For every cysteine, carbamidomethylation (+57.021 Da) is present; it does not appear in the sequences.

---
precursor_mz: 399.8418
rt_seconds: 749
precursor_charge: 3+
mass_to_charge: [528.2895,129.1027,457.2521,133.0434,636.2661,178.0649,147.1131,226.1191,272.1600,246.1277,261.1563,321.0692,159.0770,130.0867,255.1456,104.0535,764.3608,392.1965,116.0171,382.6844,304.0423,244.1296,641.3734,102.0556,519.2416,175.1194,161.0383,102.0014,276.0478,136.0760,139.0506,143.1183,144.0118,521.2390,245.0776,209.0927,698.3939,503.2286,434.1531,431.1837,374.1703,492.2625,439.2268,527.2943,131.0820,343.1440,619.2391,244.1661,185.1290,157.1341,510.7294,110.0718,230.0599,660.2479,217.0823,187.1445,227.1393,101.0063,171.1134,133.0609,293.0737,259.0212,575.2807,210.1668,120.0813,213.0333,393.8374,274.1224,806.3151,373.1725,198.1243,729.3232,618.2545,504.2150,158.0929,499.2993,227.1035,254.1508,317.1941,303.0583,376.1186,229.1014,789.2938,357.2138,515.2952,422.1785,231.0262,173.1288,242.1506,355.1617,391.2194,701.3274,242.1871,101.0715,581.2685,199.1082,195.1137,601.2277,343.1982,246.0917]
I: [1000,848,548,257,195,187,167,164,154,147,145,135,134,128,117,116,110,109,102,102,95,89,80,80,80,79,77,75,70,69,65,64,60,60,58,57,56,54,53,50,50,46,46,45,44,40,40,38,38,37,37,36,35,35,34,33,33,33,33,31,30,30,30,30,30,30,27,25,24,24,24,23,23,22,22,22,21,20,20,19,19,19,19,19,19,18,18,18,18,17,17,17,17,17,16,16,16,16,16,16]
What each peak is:
y1-H2O 129.1027
a1 133.0434
y5 636.2661
y1 147.1131
y2 261.1563
b2 321.0692
y1-NH3 130.0867
imm M 104.0535
y6 764.3608
y3 392.1965
y6 2+ 382.6844
y2-NH3 244.1296
imm E 102.0556
y8 2+ 519.2416
y4 521.2390
y4-H2O 503.2286
b3 434.1531
y6-NH3 2+ 374.1703
y7 2+ 439.2268
y2 2+ 131.0820
y5-NH3 619.2391
y8-NH3 2+ 510.7294
b5-NH3 660.2479
a2 293.0737
prec-H2O 3+ 393.8374
b6 806.3151
int(KDE) 373.1725
y5-H2O 618.2545
y4-NH3 504.2150
b2-H2O 303.0583
int(DEM) 376.1186
b6-NH3 789.2938
int(IKD) 357.2138
int(KDE-H2O) 355.1617
Best hit: CCIKDEMNK
Estimated probability: 99%
Modifications: only the fixed ones
Molecular formula: C46H80N14O17S3
Theoretical neutral mass: 1196.4988 Da
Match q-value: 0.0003
Protein match: Melanotransferrin-like (LOC116303713, A0A6P8IS45)
Precursor neutral mass: 1196.504 Da
Specificity: one end was not made by the enzyme

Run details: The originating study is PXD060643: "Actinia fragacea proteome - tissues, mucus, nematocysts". Origin (species): Actinia fragacea. Conditions of this sample: extract: SDT buffer protein extract, trypsin digest. The proteins had been digested by trypsin. Precursors were fragmented using HCD; instrument: Q Exactive HF.